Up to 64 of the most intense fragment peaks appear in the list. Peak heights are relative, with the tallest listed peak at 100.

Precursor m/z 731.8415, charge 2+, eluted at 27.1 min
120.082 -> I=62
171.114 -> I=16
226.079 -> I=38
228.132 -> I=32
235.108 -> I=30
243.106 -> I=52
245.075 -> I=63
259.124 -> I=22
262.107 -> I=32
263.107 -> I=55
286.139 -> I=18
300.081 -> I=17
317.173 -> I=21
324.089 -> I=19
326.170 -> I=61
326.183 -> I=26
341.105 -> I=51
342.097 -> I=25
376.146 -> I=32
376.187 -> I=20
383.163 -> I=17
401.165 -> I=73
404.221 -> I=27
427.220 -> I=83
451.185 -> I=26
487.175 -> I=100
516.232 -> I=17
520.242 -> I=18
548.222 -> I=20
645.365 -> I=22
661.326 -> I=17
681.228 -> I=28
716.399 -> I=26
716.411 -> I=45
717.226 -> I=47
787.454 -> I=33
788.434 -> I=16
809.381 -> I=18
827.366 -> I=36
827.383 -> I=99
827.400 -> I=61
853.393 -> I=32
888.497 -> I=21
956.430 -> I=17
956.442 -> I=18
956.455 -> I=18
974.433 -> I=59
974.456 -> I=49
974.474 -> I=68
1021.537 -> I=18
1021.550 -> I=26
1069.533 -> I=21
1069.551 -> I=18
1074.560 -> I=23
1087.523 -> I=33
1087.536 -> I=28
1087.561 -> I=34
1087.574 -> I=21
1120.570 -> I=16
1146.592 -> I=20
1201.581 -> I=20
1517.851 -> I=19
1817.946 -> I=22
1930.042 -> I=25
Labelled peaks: 120.082 imm. F, 171.114 a2, 245.075 y2-NH3, 262.107 y2, 286.139 internal PST, 326.170 internal PLD, 376.146 y3, 376.187 internal DFL, 427.220 b4, 451.185 internal STDF, 661.326 internal PSTDFL, 809.381 b8-H2O, 827.383 b8, 956.430 b9-H2O, 974.456 b9, 1069.533 b10-H2O, 1087.536 b10, 1201.581 b11
Peptide matches:
* TPLDPSTDFLNQD, 90%
PTMs: none
Mass error: +4.2 ppm
Bonds covered: 5 of 12
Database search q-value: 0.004
Source protein: Phosphatidylinositol-3,5-bisphosphate 3-phosphatase MTMR4 (MTMR4, Q9NYA4)
Protein positions: 824-836
Protein's organism: Homo sapiens
Measured neutral mass: 1461.668 Da
Residues whose order the peaks leave open: T1-D4, P5-D8, Q12-D13

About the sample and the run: The sample is from Homo sapiens. Recorded for this sample: run type: fraction series; strain: IHW09090; material: HLA-homozygous B lymphoblastoid cells; medium: RPMI with 15% fetal bovine serum and sodium pyruvate; extract: HLA-DQ-bound peptides (SPVL3 antibody affinity eluate); fraction: RP-HPLC fraction 22. The peptides were analyzed without enzymatic digestion. Instrument for these spectra: TripleTOF 5600.